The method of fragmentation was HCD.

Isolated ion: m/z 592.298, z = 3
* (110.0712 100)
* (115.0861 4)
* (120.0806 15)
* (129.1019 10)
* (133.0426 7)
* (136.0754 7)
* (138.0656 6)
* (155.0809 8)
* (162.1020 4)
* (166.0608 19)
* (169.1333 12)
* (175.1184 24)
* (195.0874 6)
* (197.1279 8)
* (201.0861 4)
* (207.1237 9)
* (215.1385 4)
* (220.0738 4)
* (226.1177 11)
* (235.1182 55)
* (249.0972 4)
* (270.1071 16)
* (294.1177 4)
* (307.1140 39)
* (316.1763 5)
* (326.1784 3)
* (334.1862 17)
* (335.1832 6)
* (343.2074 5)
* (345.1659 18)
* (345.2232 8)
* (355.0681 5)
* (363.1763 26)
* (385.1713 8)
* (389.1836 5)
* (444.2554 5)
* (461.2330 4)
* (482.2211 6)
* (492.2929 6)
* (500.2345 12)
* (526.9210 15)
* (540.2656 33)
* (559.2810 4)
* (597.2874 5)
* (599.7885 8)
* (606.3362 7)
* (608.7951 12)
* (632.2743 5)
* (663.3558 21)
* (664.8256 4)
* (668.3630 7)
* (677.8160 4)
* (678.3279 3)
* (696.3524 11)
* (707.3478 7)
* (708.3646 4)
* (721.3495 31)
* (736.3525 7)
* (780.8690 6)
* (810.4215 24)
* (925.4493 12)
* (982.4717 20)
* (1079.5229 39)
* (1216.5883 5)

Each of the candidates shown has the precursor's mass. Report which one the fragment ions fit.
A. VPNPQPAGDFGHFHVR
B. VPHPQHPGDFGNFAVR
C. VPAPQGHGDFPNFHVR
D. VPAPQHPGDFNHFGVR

B (VPHPQHPGDFGNFAVR). Matched b and y ions stand at 2 for A, 16 for B, 2 for C and 2 for D.

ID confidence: 99%
Ion assignments:
y1 +R	175.1184
y3 +AV	345.2232
y4 +F	492.2929
y5 +N	606.3362
y6 +G	663.3558
y7 +F	810.4215
y8 +D	925.4493
y9 +G	982.4717
y10 +P	1079.5229
y10++	540.2656
y11 +H	1216.5883
y11++	608.7951
y13++ +PQ	721.3495
y14+++ +H	526.9210
b2 +VP	197.1279
b3 +H	334.1862
b6 +PQH	696.3524
y11-H2O++	599.7885
y14-H2O++	780.8690
b3-H2O	316.1763
a2	169.1333
a6	668.3630
internal PG	155.0809
internal PH-CO	207.1237
internal PQ	226.1177
internal PH	235.1182
internal PGD	270.1071
internal HPQ	363.1763
internal HPQH	500.2345
internal PHPQH	597.2874
internal PQHPGD	632.2743
H immonium	110.0712
F immonium	120.0806